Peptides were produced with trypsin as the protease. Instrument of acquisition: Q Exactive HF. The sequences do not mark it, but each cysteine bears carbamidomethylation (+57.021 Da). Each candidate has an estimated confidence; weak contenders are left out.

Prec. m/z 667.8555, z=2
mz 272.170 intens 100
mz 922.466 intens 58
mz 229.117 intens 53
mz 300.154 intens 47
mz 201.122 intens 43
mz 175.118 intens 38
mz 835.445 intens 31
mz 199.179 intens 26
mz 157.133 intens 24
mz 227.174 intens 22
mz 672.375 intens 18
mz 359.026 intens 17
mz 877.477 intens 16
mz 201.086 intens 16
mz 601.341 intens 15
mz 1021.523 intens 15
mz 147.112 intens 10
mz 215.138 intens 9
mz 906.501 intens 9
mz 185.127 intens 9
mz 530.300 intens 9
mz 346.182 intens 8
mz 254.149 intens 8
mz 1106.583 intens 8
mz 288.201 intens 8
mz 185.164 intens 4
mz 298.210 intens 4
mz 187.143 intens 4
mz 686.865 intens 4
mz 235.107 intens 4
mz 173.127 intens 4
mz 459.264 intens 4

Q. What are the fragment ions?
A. 157.133: internal LA-CO; 175.118: y1; 185.127: internal LA; 201.122: a2; 229.117: b2; 235.107: internal YA; 298.210: internal LAL; 300.154: b3; 346.182: y4; 459.264: y5; 530.300: y6; 601.341: y7; 672.375: y8; 835.445: y9; 922.466: y10; 1106.583: y12

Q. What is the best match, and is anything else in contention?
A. DLALSYAAAIGGGR
Confidence: 99%

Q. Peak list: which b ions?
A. b2 and b3.

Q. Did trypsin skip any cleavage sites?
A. None were missed.

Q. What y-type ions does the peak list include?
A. y1, y4, y5, y6, y7, y8, y9, y10 and y12.

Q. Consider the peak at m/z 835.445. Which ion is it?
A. Ion y9 is the peak at m/z 835.445: the last 9 residues (YAAAIGGGR), charge 1+.